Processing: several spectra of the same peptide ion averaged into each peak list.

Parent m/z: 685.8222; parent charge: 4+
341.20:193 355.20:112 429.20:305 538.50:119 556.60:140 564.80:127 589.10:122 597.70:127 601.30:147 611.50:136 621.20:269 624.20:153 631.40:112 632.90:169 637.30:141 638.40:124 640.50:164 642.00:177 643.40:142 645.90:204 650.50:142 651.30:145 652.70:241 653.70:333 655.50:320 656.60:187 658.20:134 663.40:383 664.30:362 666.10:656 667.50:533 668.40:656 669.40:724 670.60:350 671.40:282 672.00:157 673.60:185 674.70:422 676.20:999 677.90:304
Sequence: RPSAATSGSHSGPSASGTPPSEGGGGSFPR
Estimated probability: 60%
Fragment assignments: 676.20: b15^2 | 341.20: b3

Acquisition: Organism: Rattus norvegicus. Note that fragmentation was by CID. Fragment masses are of low resolution, good to about 0.5 m/z.